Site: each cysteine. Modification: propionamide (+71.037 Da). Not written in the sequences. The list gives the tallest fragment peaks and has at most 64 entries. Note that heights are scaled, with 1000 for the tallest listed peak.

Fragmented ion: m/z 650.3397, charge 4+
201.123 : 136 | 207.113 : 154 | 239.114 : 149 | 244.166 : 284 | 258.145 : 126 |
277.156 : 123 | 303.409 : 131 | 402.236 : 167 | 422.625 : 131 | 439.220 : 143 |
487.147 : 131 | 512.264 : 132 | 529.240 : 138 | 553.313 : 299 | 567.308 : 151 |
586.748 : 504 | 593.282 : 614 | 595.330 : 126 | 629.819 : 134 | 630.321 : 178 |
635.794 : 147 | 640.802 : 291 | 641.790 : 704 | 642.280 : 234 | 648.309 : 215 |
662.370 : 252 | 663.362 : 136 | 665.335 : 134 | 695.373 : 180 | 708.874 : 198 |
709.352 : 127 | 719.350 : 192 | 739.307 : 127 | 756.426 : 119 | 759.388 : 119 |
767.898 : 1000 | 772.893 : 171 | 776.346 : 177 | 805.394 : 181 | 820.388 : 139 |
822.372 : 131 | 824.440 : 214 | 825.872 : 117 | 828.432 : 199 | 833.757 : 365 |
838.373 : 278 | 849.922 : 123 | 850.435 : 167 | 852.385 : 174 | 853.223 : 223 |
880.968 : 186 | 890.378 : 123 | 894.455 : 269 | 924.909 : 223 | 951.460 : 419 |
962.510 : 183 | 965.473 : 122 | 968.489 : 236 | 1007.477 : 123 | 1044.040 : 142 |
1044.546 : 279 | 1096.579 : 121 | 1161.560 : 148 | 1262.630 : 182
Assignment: VSSTHYYLLPERPPYLDKYEK
Confidence in the match: highly likely, 90%
Alternative assignments: -
Modified residues: none
Formula: C122H180N28O35
Theoretical neutral mass: 2597.3166 Da
Observed mass: 2597.330 Da
Residues whose order the peaks leave open: S2-H5, P10-D17, Y19-K21
Peaks accounted for:
  258.15 y2-H2O
  439.22 y3
  512.26 y12(3+)
  567.31 y4
  759.39 y12-NH3(2+)
  767.90 y12(2+)
  824.44 y13(2+)
  833.76 y20(3+)
  838.37 b7
  880.97 y14(2+)
  951.46 b8
  962.51 y15(2+)
  1044.04 y16(2+)
  1044.55 y16(2+) M+1

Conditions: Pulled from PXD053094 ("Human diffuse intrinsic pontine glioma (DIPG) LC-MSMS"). Sample species: Homo sapiens. Recorded for this sample: material: anti-Flag immunoprecipitate from whole-cell lysate; extract: Flag affinity pull-down, SDS-PAGE gel bands. Protease: trypsin. Instrument: Q Exactive HF (fragmentation by HCD).